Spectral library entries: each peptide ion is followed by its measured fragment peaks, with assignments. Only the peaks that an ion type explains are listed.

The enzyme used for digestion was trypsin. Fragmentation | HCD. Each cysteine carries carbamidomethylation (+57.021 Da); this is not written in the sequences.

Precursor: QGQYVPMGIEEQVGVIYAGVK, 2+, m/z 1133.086
mass=186.088, relInt=15, annotation=b2 / mass=292.129, relInt=8, annotation=int. QY / mass=296.135, relInt=9, annotation=b3-H2O / mass=297.120, relInt=63, annotation=b3-NH3 /
mass=314.146, relInt=45, annotation=b3 / mass=349.151, relInt=15, annotation=int. GQY / mass=374.240, relInt=8, annotation=y4 / mass=391.198, relInt=10, annotation=int. QYV /
mass=448.219, relInt=8, annotation=int. GQYV / mass=449.217, relInt=13, annotation=a4 / mass=459.200, relInt=14, annotation=b4-H2O / mass=460.183, relInt=31, annotation=b4-NH3 /
mass=477.210, relInt=27, annotation=b4 / mass=528.248, relInt=8, annotation=int. PMGIE / mass=537.304, relInt=13, annotation=y5 / mass=548.284, relInt=11, annotation=a5 /
mass=558.266, relInt=13, annotation=b5-H2O / mass=559.255, relInt=10, annotation=b5-NH3 / mass=576.278, relInt=14, annotation=b5 / mass=650.387, relInt=14, annotation=y6 /
mass=657.292, relInt=7, annotation=int. PMGIEE / mass=806.479, relInt=23, annotation=y8 / mass=845.451, relInt=8, annotation=y16 2+ / mass=845.949, relInt=9, annotation=y16 2+ 13C /
mass=905.548, relInt=8, annotation=y9 / mass=1291.694, relInt=11, annotation=y12 / mass=1461.790, relInt=11, annotation=y14 / mass=1689.892, relInt=100, annotation=y16 /
mass=1788.953, relInt=7, annotation=y17
Reliability: confident, 99%